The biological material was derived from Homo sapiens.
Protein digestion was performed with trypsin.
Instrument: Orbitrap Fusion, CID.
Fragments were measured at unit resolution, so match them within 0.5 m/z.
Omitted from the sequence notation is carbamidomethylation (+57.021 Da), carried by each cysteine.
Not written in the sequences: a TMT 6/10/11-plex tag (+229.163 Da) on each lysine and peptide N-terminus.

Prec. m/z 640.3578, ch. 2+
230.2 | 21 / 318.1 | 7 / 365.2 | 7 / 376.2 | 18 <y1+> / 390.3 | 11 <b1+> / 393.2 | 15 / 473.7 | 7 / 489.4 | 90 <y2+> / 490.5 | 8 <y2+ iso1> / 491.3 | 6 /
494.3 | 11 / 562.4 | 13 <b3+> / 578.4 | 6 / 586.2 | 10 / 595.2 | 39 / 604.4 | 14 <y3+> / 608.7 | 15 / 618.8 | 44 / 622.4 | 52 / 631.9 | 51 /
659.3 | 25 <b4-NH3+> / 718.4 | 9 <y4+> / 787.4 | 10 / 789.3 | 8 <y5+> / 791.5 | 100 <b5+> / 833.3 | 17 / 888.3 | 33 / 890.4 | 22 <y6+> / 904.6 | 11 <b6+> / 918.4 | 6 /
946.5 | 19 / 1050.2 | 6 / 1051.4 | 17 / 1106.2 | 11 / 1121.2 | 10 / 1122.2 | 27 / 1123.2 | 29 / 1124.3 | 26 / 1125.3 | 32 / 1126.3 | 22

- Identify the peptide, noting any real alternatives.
  1. CTANDLK (prob. 99%)

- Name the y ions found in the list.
  y1, y2, y3, y4, y5 and y6.

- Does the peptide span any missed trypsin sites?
  Zero.

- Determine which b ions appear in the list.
  b1, b3, b5 and b6.

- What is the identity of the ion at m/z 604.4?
  mz=604.4; ion=y3+; description=the last 3 residues (DLK), charge 1+